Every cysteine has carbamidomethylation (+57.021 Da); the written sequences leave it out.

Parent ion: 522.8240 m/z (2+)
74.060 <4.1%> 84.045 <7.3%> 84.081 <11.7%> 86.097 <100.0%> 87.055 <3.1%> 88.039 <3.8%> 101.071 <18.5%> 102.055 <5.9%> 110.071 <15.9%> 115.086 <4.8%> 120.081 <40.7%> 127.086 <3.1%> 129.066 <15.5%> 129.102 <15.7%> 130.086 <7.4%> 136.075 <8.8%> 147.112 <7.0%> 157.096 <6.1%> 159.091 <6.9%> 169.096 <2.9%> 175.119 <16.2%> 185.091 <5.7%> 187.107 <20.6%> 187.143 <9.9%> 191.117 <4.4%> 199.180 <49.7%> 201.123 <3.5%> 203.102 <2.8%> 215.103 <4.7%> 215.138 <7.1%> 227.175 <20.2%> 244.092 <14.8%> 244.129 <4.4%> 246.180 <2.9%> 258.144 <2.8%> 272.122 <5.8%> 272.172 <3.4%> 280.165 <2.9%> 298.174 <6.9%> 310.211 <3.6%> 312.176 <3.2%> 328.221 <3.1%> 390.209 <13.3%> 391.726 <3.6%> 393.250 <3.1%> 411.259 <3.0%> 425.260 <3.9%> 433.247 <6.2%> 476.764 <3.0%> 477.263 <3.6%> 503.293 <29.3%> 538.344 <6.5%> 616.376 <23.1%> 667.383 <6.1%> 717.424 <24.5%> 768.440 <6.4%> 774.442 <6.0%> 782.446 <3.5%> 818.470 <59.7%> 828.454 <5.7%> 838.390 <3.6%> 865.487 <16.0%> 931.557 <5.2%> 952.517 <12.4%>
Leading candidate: LLTTLLTNR
Confidence: 0.99
PTMs: none; Molecular formula: C46H85N13O14; Intensity explained: 52%; Bonds covered: 7 of 8; Organism: Mytilus edulis; Order taken from the database: T7-N8
Ions assigned: immonium T at 74.060; immonium L/I at 86.097; immonium N at 87.055; y1 at 175.119; int TT-H2O at 185.091; int LT-CO at 187.143; a2 at 199.180; int TT at 203.102; int LT at 215.138; b2 at 227.175; b3-H2O at 310.211; b3 at 328.221; y3 at 390.209; b4-H2O at 411.259; y4 at 503.293; y5 at 616.376; y6 at 717.424; y7 at 818.470; y8 at 931.557

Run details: Source species: Mytilus edulis. The sample: material: digestive gland mitochondria; extract: phosphoprotein enrichment; treatment: hypoxia-reoxygenation (10 min anoxia, 15 min reoxygenation). Enzyme used for proteolysis: trypsin. Spectra were acquired on Q Exactive.